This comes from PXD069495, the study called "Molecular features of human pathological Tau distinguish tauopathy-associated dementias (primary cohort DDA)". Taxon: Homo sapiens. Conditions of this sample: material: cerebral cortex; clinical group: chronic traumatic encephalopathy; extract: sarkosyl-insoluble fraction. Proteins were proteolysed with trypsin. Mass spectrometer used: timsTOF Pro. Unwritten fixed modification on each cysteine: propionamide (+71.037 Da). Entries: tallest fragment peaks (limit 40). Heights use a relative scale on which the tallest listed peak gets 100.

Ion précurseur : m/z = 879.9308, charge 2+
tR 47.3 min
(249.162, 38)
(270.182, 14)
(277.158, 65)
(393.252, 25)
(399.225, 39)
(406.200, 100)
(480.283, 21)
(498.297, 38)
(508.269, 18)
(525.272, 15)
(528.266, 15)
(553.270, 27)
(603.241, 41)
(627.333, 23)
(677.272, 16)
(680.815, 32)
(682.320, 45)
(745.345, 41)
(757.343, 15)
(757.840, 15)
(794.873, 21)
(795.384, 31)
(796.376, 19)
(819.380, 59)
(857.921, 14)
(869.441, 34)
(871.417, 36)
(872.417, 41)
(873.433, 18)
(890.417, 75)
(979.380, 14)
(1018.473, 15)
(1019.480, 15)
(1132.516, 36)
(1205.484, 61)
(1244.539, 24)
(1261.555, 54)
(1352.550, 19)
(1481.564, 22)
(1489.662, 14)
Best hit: GIVEVENQAHCDFVK [0.99]
Molecular formula: C76H119N21O25S
Theoretical neutral mass: 1757.8407 Da
Mass error: +3.6 ppm
Share of listed intensity explained: 59%
Bond coverage: 12 of 14
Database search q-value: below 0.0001
From protein: Septin-5 (SEPTIN5, Q99719)
Residues: 268-282
Organism: Homo sapiens
Neutral mass: 1757.847 Da
Specificity: one end was not made by the enzyme
Fragment ions: 270.182: b_3; 393.252: y_3; 399.225: b_4; 480.283: b_5-18; 498.297: b_5; 508.269: y_4; 627.333: b_6; 680.815: y_11^2; 682.320: y_5; 745.345: y_12^2; 757.343: b_13^2; 757.840: b_13^2+i; 794.873: y_13^2; 819.380: y_6; 869.441: b_8; 871.417: prec-17^2; 872.417: y_7-18; 890.417: y_7; 1018.473: y_8; 1019.480: y_8+i; 1132.516: y_9; 1244.539: y_10-17; 1261.555: y_10; 1489.662: y_12